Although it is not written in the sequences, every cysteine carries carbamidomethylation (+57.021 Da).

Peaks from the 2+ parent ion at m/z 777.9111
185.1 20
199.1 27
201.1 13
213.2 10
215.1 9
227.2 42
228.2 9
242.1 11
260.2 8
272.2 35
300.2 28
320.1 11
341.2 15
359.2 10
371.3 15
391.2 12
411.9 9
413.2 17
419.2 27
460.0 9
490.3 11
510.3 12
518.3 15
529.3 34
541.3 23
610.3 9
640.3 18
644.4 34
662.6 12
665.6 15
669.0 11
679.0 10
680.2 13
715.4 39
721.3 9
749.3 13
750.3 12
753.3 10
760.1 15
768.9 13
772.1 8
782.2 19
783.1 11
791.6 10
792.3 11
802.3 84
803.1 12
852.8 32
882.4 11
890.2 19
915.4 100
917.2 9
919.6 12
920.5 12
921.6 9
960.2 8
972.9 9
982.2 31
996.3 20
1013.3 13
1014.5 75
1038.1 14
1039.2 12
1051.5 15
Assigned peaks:
ion	m/z
y5	529.3
y6 +N(deam)	644.4
y7 +A	715.4
y8 +S	802.3
y9 +L	915.4
y10 +V	1014.5
b3 +AVE	300.2
b4 +L	413.2
b5 +Q	541.3
b6 +V	640.3
y2 or a3	272.2
parent-H2O(2+)	768.9
Matches:
1) AVELQVLSAN(deam)GAEPR (confidence 0.98)
Chemical formula: C66H111N19O24
Mass error: +1.7 ppm
Protein match: HSPB1-associated protein 1 (Hspbap1, Q8BK58)
Position in protein: 341-355
Stretches of unproven order: A1-E3, G11-R15

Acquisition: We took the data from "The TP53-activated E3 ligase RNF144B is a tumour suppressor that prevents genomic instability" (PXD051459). The sample under study is from Mus musculus. Recorded for this sample: material: oncogene-expressing (E1A, HRas G12V) mouse embryonic fibroblasts; genotype: Rnf144b knockdown (shRNA); medium: DMEM with 10% FBS. Digest: trypsin. Mass spectrometer Orbitrap Eclipse, fragmentation HCD. Fragment masses are of low resolution, good to about 0.5 m/z.